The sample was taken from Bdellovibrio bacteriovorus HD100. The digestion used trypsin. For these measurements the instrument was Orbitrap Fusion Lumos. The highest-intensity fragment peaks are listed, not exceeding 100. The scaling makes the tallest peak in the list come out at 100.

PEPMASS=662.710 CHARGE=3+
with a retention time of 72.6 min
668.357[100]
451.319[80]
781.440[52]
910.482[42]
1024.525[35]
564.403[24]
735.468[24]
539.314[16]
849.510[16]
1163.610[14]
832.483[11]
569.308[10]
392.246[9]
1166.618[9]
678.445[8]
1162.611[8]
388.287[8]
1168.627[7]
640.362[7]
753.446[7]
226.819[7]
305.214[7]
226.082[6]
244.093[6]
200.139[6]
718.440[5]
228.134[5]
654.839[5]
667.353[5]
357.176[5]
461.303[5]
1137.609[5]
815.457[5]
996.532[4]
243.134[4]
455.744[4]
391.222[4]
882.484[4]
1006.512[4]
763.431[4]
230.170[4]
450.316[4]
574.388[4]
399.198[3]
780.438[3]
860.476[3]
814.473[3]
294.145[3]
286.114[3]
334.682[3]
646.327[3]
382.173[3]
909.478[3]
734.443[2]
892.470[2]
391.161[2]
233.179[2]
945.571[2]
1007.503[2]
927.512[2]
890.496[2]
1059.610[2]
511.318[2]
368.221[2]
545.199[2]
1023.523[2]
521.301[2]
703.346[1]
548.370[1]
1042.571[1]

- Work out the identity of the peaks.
  668.357 = b3; 451.319 = y1; 781.440 = b4; 910.482 = b5; 1024.525 = b6; 564.403 = y2; 735.468 = y4; 539.314 = b2; 849.510 = y5; 832.483 = y5-NH3; 392.246 = b1; 678.445 = y3; 640.362 = a3; 753.446 = a4; 305.214 = intact tag; 226.082 = internal EN-H2O; 244.093 = internal EN; 200.139 = internal NL-CO; 718.440 = y4-NH3; 228.134 = internal NL; 357.176 = internal IEN; 1137.609 = b7; 996.532 = a6; 243.134 = internal EI; 882.484 = a5; 1006.512 = b6-H2O; 763.431 = b4-H2O; 399.198 = internal NLNG; 286.114 = internal NGN; 892.470 = b5-H2O; 945.571 = y6-NH3; 1007.503 = b6-NH3; 1059.610 = y7-NH3; 511.318 = a2; 521.301 = b2-H2O

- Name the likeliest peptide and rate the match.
  [TMTpro]-SFEIENLNGNIK[TMTpro], high

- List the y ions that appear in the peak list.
  y1, y2, y3, y4 and y5.

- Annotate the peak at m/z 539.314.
  Ion: b2. m/z: 539.314. Corresponds to the first 2 residues (SF), charge 1+.

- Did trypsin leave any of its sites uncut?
  The peptide contains none.